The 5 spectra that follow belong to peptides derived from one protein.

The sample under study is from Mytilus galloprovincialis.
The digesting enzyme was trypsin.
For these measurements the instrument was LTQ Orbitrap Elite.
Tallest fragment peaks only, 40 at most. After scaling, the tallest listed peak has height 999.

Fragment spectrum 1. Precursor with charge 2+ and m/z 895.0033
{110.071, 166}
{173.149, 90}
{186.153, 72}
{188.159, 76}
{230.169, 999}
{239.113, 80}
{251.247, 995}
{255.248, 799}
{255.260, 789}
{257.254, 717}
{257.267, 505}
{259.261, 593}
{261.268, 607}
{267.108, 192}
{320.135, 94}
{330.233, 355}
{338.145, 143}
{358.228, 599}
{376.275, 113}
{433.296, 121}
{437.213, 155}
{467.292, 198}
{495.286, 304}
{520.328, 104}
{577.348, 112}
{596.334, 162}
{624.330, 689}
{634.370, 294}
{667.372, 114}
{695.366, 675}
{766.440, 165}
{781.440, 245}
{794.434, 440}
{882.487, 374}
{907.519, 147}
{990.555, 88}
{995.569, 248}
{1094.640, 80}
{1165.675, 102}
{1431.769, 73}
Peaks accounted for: 110.07 H immonium; 230.17 cleaved tag; 239.11 int. HE-CO; 267.11 int. HE; 320.14 int. HEA-H2O; 330.23 a(1)+; 338.15 int. HEA; 358.23 b(1)+; 376.28 y(1)+; 433.30 y(2)+; 437.21 int. HEAV; 467.29 a(2)+; 495.29 b(2)+; 520.33 y(3)+; 577.35 y(4)+; 596.33 a(3)+; 624.33 b(3)+; 634.37 y(5)+; 667.37 a(4)+; 695.37 b(4)+; 766.44 a(5)+; 781.44 y(6)+; 794.43 b(5)+; 882.49 y(7)+; 907.52 b(6)+; 990.56 b(7)-H2O+; 995.57 y(8)+; 1094.64 y(9)+; 1165.68 y(10)+; 1431.77 y(12)+
Peptide: [+229.1629]-QHEAVITFGGSGK[+229.1629] (prob. 0.99)

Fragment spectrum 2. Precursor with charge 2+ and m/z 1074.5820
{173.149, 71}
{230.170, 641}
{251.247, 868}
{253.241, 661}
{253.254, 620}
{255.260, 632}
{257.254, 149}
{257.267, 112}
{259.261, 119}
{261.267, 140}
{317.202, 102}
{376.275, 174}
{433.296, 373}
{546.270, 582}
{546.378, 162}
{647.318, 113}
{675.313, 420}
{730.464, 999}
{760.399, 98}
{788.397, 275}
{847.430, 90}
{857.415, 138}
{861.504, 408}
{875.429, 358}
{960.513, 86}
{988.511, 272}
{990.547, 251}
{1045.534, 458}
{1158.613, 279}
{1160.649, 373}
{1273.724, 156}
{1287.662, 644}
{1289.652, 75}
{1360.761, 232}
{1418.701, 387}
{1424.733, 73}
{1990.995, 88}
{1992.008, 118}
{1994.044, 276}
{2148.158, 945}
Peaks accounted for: 230.17 cleaved tag; 317.20 b(1)+; 376.28 y(1)+; 433.30 y(2)+; 546.27 b(4)+; 546.38 y(3)+; 647.32 a(5)+; 675.31 b(5)+; 730.46 y(5)+; 760.40 a(6)+; 788.40 b(6)+; 847.43 a(7)+; 857.42 b(7)-H2O+; 861.50 y(6)+; 875.43 b(7)+; 960.51 a(8)+; 988.51 b(8)+; 990.55 y(7)+; 1045.53 b(9)+; 1158.61 b(10)+; 1160.65 y(9)+; 1273.72 y(10)+; 1287.66 b(11)+; 1360.76 y(11)+; 1418.70 b(12)+; 2148.16 p+
Peptide: [+229.1629]-SGGDELSLGLEMPSLGK[+229.1629] (prob. 0.99)

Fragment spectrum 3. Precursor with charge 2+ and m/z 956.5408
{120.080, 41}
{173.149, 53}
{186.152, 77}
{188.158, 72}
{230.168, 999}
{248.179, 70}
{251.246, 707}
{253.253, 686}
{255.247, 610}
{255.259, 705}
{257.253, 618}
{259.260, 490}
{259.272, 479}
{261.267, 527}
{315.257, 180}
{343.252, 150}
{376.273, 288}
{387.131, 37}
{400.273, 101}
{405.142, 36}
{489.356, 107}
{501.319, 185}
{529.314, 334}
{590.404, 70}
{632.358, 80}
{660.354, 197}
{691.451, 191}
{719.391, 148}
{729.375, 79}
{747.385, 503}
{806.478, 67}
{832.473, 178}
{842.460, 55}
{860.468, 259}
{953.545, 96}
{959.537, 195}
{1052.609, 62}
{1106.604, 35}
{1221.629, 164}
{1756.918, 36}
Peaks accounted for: 120.08 F immonium; 230.17 cleaved tag; 315.26 a(1)+; 343.25 b(1)+; 376.27 y(1)+; 400.27 b(2)+; 405.14 int. GEMS; 489.36 y(2)+; 501.32 a(3)+; 529.31 b(3)+; 590.40 y(3)+; 632.36 a(4)+; 660.35 b(4)+; 691.45 y(4)+; 719.39 a(5)+; 729.38 b(5)-H2O+; 747.39 b(5)+; 806.48 y(5)+; 832.47 a(6)+; 842.46 b(6)-H2O+; 860.47 b(6)+; 953.55 y(6)+; 959.54 b(7)+; 1052.61 y(7)+; 1106.60 b(8)+; 1221.63 b(9)+
Peptide: [+229.1629]-LGEMSIVFDTTLK[+229.1629] (prob. 0.99)

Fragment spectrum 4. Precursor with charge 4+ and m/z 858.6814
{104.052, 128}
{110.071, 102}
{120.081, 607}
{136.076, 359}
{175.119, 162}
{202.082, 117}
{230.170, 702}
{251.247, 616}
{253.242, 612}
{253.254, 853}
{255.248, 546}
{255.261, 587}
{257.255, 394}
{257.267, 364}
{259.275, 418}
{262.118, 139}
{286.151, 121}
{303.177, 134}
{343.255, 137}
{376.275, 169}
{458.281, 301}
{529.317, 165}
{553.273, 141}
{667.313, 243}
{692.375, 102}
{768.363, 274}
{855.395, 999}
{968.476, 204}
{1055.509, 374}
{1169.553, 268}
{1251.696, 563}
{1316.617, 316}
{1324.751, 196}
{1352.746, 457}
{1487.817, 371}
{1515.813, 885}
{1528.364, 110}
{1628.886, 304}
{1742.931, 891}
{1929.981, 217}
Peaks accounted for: 104.05 M immonium; 120.08 F immonium; 136.08 Y immonium; 175.12 y(1)+; 202.08 int. NS; 230.17 cleaved tag; 262.12 int. FN; 286.15 y(2)-NH3+; 303.18 y(2)+; 343.26 b(1)+; 458.28 b(2)+; 529.32 b(3)+; 553.27 y(4)+; 667.31 y(5)+; 692.38 b(4)+; 768.36 y(6)+; 855.40 y(7)+; 968.48 y(8)+; 1055.51 y(9)+; 1169.55 y(10)+; 1251.70 b(7)+; 1316.62 y(11)+; 1324.75 a(8)+; 1352.75 b(8)+; 1487.82 a(9)+; 1515.81 b(9)+; 1628.89 b(10)+; 1742.93 b(11)+
Peptide: [+229.1629]-LDAYSK[+229.1629]DTYINMGGQFNSLSTNSYQR (prob. 0.99)

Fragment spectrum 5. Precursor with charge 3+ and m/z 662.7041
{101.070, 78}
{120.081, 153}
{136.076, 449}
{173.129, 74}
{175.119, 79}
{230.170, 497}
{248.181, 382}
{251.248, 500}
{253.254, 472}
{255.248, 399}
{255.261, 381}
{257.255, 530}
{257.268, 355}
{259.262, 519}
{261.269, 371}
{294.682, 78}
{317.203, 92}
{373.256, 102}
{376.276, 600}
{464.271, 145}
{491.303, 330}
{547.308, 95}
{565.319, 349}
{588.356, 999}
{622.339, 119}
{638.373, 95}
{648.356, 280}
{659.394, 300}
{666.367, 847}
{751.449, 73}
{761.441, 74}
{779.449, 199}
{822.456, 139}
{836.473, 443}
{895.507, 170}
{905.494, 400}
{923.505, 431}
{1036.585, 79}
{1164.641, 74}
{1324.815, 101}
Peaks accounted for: 101.07 Q immonium; 120.08 F immonium; 136.08 Y immonium; 230.17 cleaved tag; 294.68 y(3)++; 317.20 b(1)+; 376.28 y(1)+; 464.27 b(2)+; 491.30 y(2)+; 547.31 b(3)-H2O+; 565.32 b(3)+; 588.36 y(3)+; 638.37 a(4)+; 648.36 b(4)-H2O+; 659.39 y(4)+; 666.37 b(4)+; 761.44 b(5)-H2O+; 779.45 b(5)+; 822.46 y(5)+; 836.47 b(6)+; 895.51 a(7)+; 905.49 b(7)-H2O+; 923.51 b(7)+; 1036.59 b(8)+; 1164.64 b(9)+
Peptide: [+229.1629]-SFTTIGSLQYAPDK[+229.1629] (prob. 0.99)

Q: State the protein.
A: VWFD domain-containing protein (MGAL_10B092382A, A0A8B6HNF8).